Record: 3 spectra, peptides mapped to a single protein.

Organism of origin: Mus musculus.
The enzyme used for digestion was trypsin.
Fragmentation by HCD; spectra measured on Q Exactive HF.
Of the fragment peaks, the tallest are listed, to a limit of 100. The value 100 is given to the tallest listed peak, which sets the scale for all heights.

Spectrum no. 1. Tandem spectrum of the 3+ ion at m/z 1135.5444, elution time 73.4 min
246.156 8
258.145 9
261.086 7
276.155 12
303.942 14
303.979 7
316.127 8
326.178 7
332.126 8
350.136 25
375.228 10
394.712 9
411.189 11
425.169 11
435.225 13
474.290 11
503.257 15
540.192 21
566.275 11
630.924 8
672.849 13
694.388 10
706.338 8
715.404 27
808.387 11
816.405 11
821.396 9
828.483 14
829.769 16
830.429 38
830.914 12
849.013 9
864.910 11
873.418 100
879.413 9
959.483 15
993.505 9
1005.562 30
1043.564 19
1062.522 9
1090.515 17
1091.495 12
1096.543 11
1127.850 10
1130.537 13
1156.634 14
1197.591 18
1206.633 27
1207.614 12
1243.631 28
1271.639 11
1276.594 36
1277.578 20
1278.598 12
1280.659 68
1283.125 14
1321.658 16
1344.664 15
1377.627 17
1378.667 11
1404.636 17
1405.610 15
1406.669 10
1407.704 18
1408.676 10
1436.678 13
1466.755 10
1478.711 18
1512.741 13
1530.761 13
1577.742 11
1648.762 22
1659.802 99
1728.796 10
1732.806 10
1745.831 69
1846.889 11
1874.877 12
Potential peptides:
1. FSDITKDSVHLTWEPPDDDGGSPLTGYVVEK 0.99
Peak annotations: y2-H2O at 258.145, y2 at 276.155, int. WE at 316.127, b3-H2O at 332.126, b3 at 350.136, y3 at 375.228, int. PPDD at 425.169, int. LTGY at 435.225, y4 at 474.290, int. PPDDD at 540.192, b12^2+ at 672.849, y6 at 694.388, b14-H2O^2+ at 821.396, y17-NH3^2+ at 864.910, y17^2+ at 873.418, b9 at 993.505, y9 at 1005.562, b19-NH3^2+ at 1091.495, b10 at 1130.537, y12 at 1206.633, b11 at 1243.631, y13 at 1321.658, b12 at 1344.664, y14 at 1436.678, b13-H2O at 1512.741, b13 at 1530.761, y16 at 1648.762, b14 at 1659.802, y17-NH3 at 1728.796, y17 at 1745.831, y18 at 1874.877

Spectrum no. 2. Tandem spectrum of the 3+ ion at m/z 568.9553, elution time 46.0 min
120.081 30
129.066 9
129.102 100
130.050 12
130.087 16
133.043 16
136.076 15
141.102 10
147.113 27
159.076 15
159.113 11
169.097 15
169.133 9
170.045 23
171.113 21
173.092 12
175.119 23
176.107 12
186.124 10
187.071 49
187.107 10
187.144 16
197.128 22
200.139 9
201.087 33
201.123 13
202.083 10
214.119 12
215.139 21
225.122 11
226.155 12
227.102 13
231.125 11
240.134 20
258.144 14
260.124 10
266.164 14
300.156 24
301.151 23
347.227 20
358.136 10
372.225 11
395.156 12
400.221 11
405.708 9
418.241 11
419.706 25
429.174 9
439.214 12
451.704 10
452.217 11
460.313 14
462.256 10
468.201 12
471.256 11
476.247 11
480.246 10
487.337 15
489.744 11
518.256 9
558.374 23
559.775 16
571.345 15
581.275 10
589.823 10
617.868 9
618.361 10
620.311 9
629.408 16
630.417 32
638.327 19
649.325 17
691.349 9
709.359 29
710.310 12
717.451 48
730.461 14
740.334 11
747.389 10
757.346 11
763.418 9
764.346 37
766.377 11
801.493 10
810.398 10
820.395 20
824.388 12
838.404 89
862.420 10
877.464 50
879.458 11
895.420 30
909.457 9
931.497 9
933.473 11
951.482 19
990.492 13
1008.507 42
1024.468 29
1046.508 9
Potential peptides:
1. VSNVAGDNAC[+57.0215]SGILTVK 0.99
Peak annotations: y1-H2O at 129.102, y1-NH3 at 130.087, imm C(cam) at 133.043, y1 at 147.113, a2 at 159.113, b2-H2O at 169.097, b2 at 187.107, b3 at 301.151, y3 at 347.227, a4 at 372.225, b4 at 400.221, y4 at 460.313, b5 at 471.256, y6 at 630.417, y7 at 717.451, b8 at 757.346, y9-NH3 at 931.497

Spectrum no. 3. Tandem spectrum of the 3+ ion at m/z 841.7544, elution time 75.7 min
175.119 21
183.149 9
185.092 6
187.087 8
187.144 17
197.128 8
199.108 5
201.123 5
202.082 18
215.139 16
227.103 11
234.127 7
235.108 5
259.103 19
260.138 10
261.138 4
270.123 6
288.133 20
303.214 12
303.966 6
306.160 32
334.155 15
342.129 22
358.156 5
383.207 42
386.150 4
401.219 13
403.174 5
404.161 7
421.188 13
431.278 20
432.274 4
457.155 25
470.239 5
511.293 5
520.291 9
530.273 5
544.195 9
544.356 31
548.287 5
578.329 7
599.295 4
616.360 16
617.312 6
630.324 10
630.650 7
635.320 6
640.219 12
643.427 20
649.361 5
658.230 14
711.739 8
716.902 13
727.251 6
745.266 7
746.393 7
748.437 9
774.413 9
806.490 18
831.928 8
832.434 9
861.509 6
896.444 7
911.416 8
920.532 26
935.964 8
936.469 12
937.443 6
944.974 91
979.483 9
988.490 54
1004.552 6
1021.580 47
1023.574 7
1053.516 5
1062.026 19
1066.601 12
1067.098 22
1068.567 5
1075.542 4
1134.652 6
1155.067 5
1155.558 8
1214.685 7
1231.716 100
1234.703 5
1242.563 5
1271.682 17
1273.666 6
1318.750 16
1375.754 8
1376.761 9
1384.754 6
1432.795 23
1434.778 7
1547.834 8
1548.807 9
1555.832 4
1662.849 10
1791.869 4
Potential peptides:
1. LTWFSPEDDGGSPITNYVIQKR 0.99
Peak annotations: y1 at 175.119, int. SP at 185.092, a2 at 187.144, b2-H2O at 197.128, int. PE-CO at 199.108, int. GGS at 202.082, b2 at 215.139, int. PE at 227.103, int. FS at 235.108, int. TW-CO at 260.138, int. TW-H2O at 270.123, int. TW at 288.133, y2 at 303.214, int. WF-CO at 306.160, int. WF at 334.155, int. PED at 342.129, b3-H2O at 383.207, b3 at 401.219, int. WFS-H2O at 403.174, int. WFS at 421.188, y3 at 431.278, int. PEDD at 457.155, y8^2+ at 511.293, a4 at 520.291, b4-H2O at 530.273, y4 at 544.356, b4 at 548.287, y10^2+ at 616.360, b5-H2O at 617.312, b5 at 635.320, y5 at 643.427, y13^2+ at 716.902, y14^2+ at 774.413, y6 at 806.490, y15^2+ at 831.928, y15^2+ isotope at 832.434, y16^2+ at 896.444, y7 at 920.532, y17-H2O^2+ at 935.964, y17-NH3^2+ at 936.469, y17^2+ at 944.974, y18-H2O^2+ at 979.483, y18^2+ at 988.490, y8-NH3 at 1004.552, y8 at 1021.580, y19-NH3^2+ at 1053.516, y19^2+ at 1062.026, y20^2+ at 1155.067, y10-NH3 at 1214.685, y10 at 1231.716, y11 at 1318.750, y13 at 1432.795, y14 at 1547.834, y15 at 1662.849

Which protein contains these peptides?
Titin (Ttn, A2ASS6).